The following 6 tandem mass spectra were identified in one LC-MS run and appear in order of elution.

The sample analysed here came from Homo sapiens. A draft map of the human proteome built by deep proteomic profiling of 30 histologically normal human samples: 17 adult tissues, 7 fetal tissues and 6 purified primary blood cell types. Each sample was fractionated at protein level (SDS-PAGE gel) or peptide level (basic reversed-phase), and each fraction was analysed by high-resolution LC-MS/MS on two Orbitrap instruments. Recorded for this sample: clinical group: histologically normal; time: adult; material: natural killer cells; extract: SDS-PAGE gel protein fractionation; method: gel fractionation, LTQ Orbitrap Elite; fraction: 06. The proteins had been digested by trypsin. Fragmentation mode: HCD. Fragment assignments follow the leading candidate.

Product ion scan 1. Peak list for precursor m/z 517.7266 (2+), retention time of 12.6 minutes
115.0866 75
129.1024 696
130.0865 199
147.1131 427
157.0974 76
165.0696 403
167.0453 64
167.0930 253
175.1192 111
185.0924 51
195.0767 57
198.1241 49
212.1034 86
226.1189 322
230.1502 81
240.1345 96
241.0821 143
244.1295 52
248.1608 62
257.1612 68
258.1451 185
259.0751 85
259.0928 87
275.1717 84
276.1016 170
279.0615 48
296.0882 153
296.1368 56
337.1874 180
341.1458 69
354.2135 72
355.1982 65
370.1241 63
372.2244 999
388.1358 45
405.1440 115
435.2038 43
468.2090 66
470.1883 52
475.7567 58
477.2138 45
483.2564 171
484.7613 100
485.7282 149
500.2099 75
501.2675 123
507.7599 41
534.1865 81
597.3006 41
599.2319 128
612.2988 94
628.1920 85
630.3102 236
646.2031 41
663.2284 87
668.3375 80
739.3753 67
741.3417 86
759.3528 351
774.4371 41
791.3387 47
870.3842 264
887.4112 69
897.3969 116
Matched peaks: 147.1131 (y1 +K), 275.1717 (y2 +Q), 372.2244 (y3 +P), 501.2675 (y4 +E), 630.3102 (y5 +E), 759.3528 (y6 +E), 887.4112 (y7 +Q), 276.1016 (b2 +M(+15.99)Q), 405.1440 (b3 +E), 534.1865 (b4 +E), 663.2284 (b5 +E), 129.1024 (y1-H2O), 130.0865 (y1-NH3), 257.1612 (y2-H2O), 258.1451 (y2-NH3), 354.2135 (y3-H2O), 355.1982 (y3-NH3), 483.2564 (y4-H2O), 612.2988 (y5-H2O), 741.3417 (y6-H2O), 870.3842 (y7-NH3), 435.2038 (y7-H2O(2+)), 212.1034 (b2-CH4SO), 259.0751 (b2-NH3), 341.1458 (b3-CH4SO), 470.1883 (b4-CH4SO), 599.2319 (b5-CH4SO), 646.2031 (b5-NH3), 485.7282 (precursor-CH4SO(2+)), 198.1241 (int. PQ-CO), 226.1189 (int. PQ), 241.0821 (int. EE-H2O), 259.0928 (int. EE), 370.1241 (int. EEE-H2O), 388.1358 (int. EEE)
Shortlist:
  M(+15.99)QEEEPQK [0.99]
Error: +0.0 ppm | Matched intensity: 69% | Protein: Intersectin-2 (ITSN2, Q9NZM3)

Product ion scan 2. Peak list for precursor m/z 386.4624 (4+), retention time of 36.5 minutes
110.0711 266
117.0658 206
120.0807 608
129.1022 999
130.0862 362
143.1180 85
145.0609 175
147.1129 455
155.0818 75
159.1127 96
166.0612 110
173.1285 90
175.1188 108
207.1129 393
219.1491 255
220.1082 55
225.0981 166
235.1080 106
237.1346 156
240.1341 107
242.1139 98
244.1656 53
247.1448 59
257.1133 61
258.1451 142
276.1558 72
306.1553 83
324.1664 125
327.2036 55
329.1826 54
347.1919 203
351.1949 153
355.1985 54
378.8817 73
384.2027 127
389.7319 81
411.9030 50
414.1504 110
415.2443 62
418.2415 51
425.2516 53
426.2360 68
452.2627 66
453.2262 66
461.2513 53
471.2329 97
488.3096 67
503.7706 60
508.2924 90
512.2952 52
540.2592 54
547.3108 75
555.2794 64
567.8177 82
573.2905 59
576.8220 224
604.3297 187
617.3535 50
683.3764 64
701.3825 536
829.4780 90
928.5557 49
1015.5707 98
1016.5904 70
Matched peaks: 147.1129 (y1 +K), 276.1558 (y2 +E), 347.1919 (y3 +A), 547.3108 (y5 +SL), 604.3297 (y6 +G), 701.3825 (y7 +P), 351.1949 (y7(2+)), 829.4780 (y8 +K), 415.2443 (y8(2+)), 1015.5707 (y10 +SV), 508.2924 (y10(2+)), 576.8220 (y11(2+) +H), 145.0609 (b2 +GS), 129.1022 (y1-H2O), 130.0862 (y1-NH3), 258.1451 (y2-H2O), 329.1826 (y3-H2O), 683.3764 (y7-H2O), 567.8177 (y11-H2O(2+)), 617.3535 (y12-H2O(2+)), 461.2513 (b9-H2O(2+)), 117.0658 (a2), 155.0818 (int. PG), 207.1129 (int. SF-CO), 219.1491 (int. FV-CO), 225.0981 (int. HS), 235.1080 (int. SF), 237.1346 (int. VH), 242.1139 (int. PGS), 247.1448 (int. FV), 306.1553 (int. VHS-H2O), 324.1664 (int. VHS), 355.1985 (int. PGSL), 384.2027 (int. FVH), 426.2360 (int. PGSLA), 452.2627 (int. HSVK), 471.2329 (int. SFVH), 555.2794 (int. PGSLAE), 110.0711 (Imm-H), 120.0807 (Imm-F)
Shortlist:
  GSFVHSVKPGSLAEK [0.99]
Error: +0.2 ppm | Matched intensity: 81% | Protein: Caspase recruitment domain-containing protein 11 (CARD11, Q9BXL7)

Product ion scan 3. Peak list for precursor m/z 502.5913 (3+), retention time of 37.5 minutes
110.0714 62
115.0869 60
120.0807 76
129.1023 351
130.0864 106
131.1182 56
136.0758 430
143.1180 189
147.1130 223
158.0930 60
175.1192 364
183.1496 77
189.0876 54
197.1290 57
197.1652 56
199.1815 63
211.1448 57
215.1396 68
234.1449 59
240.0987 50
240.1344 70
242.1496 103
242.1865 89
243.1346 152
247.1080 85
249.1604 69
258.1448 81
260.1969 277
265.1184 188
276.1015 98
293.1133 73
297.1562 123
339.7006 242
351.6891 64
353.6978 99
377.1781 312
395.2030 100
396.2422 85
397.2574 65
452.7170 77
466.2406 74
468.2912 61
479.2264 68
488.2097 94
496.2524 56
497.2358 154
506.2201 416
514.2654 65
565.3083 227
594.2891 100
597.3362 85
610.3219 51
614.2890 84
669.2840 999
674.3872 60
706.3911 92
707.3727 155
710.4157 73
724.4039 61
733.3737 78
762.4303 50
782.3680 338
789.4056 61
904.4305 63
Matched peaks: 175.1192 (y1 +R), 377.1781 (y3 +SD), 506.2201 (y4 +E), 669.2840 (y5 +Y), 782.3680 (y6 +I), 514.2654 (b4), 724.4039 (b6 +PL), 158.0930 (y1-NH3), 488.2097 (y4-H2O), 240.0987 (b2-NH3), 496.2524 (b4-H2O), 497.2358 (b4-NH3), 594.2891 (b5-NH3), 297.1562 (b5-H2O(2+)), 706.3911 (b6-H2O), 707.3727 (b6-NH3), 353.6978 (b6-H2O(2+)), 183.1496 (int. PL-CO), 211.1448 (int. PL), 240.1344 (int. KE-H2O), 258.1448 (int. KE), 265.1184 (int. YE-CO), 293.1133 (int. YE), 136.0758 (Imm-Y)
Shortlist:
  QQKEPLIYESDR [0.99]
Error: -0.1 ppm | Matched intensity: 53% | Protein: Formin-like protein 1 (FMNL1, O95466)

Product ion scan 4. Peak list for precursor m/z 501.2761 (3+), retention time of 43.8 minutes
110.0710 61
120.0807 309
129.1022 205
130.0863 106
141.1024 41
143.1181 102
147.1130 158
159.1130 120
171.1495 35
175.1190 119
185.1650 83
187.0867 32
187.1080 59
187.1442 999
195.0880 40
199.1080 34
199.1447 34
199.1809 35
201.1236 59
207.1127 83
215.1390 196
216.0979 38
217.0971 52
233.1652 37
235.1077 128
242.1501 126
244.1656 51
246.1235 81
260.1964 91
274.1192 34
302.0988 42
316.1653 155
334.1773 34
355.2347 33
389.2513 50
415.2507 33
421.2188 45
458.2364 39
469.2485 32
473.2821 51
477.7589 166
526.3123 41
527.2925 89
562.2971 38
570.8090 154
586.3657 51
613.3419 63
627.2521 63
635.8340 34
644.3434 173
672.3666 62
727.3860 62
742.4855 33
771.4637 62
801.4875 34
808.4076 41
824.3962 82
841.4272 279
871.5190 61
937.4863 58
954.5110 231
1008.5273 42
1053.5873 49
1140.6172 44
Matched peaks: 147.1130 (y1 +K), 389.2513 (y3 +NK), 526.3123 (y4 +H), 613.3419 (y5 +S), 727.3860 (y6 +N), 841.4272 (y7 +N), 421.2188 (y7(2+)), 954.5110 (y8 +I), 477.7589 (y8(2+)), 1053.5873 (y9 +V), 527.2925 (y9(2+)), 1140.6172 (y10 +S), 570.8090 (y10(2+)), 644.3434 (y11(2+) +F), 215.1390 (b2 +TL), 129.1022 (y1-H2O), 130.0863 (y1-NH3), 824.3962 (y7-NH3), 937.4863 (y8-NH3), 469.2485 (y8-NH3(2+)), 562.2971 (y10-NH3(2+)), 635.8340 (y11-NH3(2+)), 187.1442 (a2), 159.1130 (int. SV-CO), 187.1080 (int. SV), 207.1127 (int. FS-CO), 217.0971 (int. FS-H2O), 235.1077 (int. FS), 316.1653 (int. FSV-H2O), 334.1773 (int. FSV), 110.0710 (Imm-H), 120.0807 (Imm-F)
Shortlist:
  TLFSVINNSHNKK [0.99]
Error: +1.1 ppm | Matched intensity: 72% | Protein: Sister chromatid cohesion protein PDS5 homolog A (PDS5A, Q29RF7)

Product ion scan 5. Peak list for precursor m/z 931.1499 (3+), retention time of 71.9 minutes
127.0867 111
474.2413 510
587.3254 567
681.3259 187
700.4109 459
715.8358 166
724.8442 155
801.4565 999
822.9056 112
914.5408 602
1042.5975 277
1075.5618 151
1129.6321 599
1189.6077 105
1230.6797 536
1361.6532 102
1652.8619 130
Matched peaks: 474.2413 (y5), 587.3254 (y6 +L), 700.4109 (y7 +L), 801.4565 (y8 +T), 914.5408 (y9 +L), 1042.5975 (y10 +Q), 1129.6321 (y11 +S), 1230.6797 (y12 +T), 1075.5618 (b11), 1361.6532 (b14 +NGD), 681.3259 (b14(2+)), 724.8442 (b15(2+) +S), 715.8358 (b15-H2O(2+)), 822.9056 (b17-H2O(2+)), 127.0867 (a2)
Shortlist:
  GPGPSVQHTTLNGDSLTSQLTLLGGNAR [0.90]
Error: +0.7 ppm | Matched intensity: 96% | Protein: Caspase recruitment domain-containing protein 11 (CARD11, Q9BXL7)

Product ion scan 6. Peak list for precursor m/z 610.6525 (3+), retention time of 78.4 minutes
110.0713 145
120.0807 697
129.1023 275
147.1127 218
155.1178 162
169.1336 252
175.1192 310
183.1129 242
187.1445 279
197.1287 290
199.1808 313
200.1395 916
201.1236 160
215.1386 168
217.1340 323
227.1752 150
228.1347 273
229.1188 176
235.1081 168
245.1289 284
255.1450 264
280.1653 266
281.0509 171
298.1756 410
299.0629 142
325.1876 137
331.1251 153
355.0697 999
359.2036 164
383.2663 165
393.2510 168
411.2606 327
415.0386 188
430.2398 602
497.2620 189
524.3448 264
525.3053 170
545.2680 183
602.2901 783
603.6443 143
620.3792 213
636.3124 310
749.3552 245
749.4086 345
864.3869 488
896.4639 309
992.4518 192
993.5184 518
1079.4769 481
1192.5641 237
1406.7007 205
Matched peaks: 175.1192 (y1 +R), 359.2036 (y3 +SP), 430.2398 (y4 +A), 545.2680 (y5 +D), 602.2901 (y6 +G), 749.3552 (y7 +F), 864.3869 (y8 +D), 992.4518 (y9 +Q), 1079.4769 (y10 +S), 1192.5641 (y11 +I), 1406.7007 (y13 +TI), 228.1347 (b2 +NL), 325.1876 (b3 +P), 525.3053 (b5 +VT), 255.1450 (y2-NH3), 620.3792 (b6-H2O), 200.1395 (a2), 169.1336 (int. PV-CO), 183.1129 (int. VT-H2O), 187.1445 (int. TI-CO), 197.1287 (int. PV), 199.1808 (int. II-CO), 201.1236 (int. VT), 215.1386 (int. TI), 227.1752 (int. II), 280.1653 (int. PVT-H2O), 298.1756 (int. PVT), 331.1251 (int. SQD), 411.2606 (int. LPVT), 524.3448 (int. PVTII), 120.0807 (Imm-F)
Shortlist:
  NLPVTIISQDFGDASPR [0.99]
Error: +2.0 ppm | Matched intensity: 65% | Protein: Caspase recruitment domain-containing protein 11 (CARD11, Q9BXL7)